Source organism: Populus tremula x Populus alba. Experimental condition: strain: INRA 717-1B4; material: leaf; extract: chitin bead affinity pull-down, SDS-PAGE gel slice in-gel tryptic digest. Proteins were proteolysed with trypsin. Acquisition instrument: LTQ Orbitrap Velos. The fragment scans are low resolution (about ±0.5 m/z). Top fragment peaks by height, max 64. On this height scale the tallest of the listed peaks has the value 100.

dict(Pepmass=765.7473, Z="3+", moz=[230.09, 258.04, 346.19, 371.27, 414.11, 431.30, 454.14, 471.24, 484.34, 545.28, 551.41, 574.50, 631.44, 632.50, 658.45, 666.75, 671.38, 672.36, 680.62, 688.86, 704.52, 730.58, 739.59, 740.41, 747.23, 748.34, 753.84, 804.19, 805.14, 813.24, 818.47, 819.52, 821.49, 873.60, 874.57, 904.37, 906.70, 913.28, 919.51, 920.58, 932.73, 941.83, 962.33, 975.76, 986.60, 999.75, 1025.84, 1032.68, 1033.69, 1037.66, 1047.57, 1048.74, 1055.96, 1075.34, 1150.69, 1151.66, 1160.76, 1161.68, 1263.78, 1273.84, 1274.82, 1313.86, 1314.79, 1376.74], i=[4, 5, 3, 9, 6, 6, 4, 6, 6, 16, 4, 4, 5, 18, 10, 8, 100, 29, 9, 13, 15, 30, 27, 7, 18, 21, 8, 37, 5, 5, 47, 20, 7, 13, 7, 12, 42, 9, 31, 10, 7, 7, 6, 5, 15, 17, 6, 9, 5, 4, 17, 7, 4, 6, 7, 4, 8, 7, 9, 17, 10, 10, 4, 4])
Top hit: VENAGPGPVSEILLTFPEVQAK
ID confidence: confident
Also possible: none
Formula: C104H167N25O33
Calculated mass: 2294.2158 Da
Mass error: +1.9 ppm
Backbone bonds with an ion: 12 of 21
Neutral mass: 2294.220 Da
Interpreted peaks: 671.38 -> y6; 818.47 -> y7; 804.19 -> b16-H2O^2; 919.51 -> y8; 730.58 -> b15-H2O^2; 672.36 -> y6 13C; 739.59 -> b15^2; 819.52 -> y7 13C; 632.50 -> b13^2; 688.86 -> b14^2; 904.37 -> y17-H2O^2 or y17-NH3^2; 920.58 -> y8 13C; 1263.78 -> b13; 1032.68 -> y9; 913.28 -> y17^2; 821.49 -> b9; 1150.69 -> b12; 941.83 -> y18^2; 414.11 -> b4; 1075.34 -> b21^2; 471.24 -> b5; 813.24 -> b16^2; 975.76 -> b19^2; 1033.69 -> y9 13C; 1037.66 -> b11; 454.14 -> b5-NH3; 551.41 -> b6-NH3; 574.50 -> y5; 1376.74 -> b14; 1151.66 -> b12 13C; 346.19 -> y3